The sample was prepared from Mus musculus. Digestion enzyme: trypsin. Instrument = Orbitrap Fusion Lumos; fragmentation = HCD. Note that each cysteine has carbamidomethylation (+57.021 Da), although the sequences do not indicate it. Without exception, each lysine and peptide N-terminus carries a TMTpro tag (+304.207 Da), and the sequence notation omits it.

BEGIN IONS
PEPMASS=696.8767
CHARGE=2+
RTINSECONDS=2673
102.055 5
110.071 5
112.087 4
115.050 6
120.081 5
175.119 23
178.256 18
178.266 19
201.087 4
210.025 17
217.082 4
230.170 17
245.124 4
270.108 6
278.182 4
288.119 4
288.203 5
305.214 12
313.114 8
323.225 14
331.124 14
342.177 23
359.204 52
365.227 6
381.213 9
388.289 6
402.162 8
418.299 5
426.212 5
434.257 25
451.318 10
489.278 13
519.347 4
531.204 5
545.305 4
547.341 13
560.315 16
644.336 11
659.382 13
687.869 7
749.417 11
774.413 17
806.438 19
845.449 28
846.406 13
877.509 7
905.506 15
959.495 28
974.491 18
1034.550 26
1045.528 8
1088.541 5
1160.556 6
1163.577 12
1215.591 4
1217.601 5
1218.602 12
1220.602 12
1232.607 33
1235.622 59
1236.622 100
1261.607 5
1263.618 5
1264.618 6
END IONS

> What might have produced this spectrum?
EIW[+15.9949]GVEPSR
Estimated probability: 0.90

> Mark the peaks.
- 102.055: immonium E
- 112.087: immonium R-NH3
- 175.119: y1
- 245.124: y2-NH3
- 305.214: whole tag
- 342.177: y3-NH3
- 359.204: y3
- 434.257: b1
- 519.347: a2
- 547.341: b2
- 644.336: y6
- 687.869: precursor-H2O++
- 749.417: b3
- 806.438: b4
- 846.406: y7
- 877.509: a5
- 905.506: b5
- 959.495: y8
- 1034.550: b6

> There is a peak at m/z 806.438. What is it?
What appears at m/z 806.438 is b4, namely the first 4 residues (EIWG), charge 1+.